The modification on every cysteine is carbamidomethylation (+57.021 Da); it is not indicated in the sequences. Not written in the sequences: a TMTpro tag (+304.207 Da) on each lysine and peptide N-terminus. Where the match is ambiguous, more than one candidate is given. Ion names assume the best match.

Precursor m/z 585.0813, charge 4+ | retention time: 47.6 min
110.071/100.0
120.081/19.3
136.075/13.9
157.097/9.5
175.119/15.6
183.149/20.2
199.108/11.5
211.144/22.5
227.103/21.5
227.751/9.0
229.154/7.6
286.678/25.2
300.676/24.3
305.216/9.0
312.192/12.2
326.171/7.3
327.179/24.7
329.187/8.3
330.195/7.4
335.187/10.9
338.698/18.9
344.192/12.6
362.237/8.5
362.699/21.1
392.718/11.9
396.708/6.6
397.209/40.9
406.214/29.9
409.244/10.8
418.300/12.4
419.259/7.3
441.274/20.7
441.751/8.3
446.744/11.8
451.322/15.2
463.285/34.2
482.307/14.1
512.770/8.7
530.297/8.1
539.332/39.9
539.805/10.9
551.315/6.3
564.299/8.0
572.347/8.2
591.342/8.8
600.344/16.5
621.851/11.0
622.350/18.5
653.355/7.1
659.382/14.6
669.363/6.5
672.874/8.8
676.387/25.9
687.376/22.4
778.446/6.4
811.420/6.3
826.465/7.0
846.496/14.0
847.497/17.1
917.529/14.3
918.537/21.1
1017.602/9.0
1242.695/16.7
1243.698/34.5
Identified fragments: {"229.154": "y(2)+", "482.307": "y(4)+", "539.332": "y(5)+", "676.387": "y(6)+", "338.698": "y(6)++", "846.496": "y(8)+", "917.529": "y(9)+", "1242.695": "y(12)+", "621.851": "y(12)++", "362.237": "b(1)+", "463.285": "b(2)+", "600.344": "b(3)+", "300.676": "b(3)++", "687.376": "b(4)+", "344.192": "b(4)++", "392.718": "b(5)++", "211.144": "y(2)-H2O+", "669.363": "b(4)-H2O+", "335.187": "b(4)-H2O++", "572.347": "a(3)+", "659.382": "a(4)+", "199.108": "TP internal", "227.103": "PE internal", "312.192": "PLT internal", "326.171": "PEV internal", "397.209": "PEVA internal", "409.244": "PPLT internal", "110.071": "imm H", "305.216": "tag ion"}
Best match: GTHSPPLTPEVAGLHGPRPL (prob. 99%)
PTMs: only the fixed ones | Formula: C99[13C]7H170N28[15N]2O29 | Theoretical neutral mass: 2336.2926 Da | Intensity explained: 55% | From protein: Calpain-15 (CAPN15, O75808) | Protein's organism: Homo sapiens | Measured neutral mass: 2336.296 Da

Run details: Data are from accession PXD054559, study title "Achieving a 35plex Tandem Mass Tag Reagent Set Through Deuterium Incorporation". The sample material stems from Homo sapiens. Sample details: material: cells. Digested with trypsin. MS/MS fragmentation: HCD.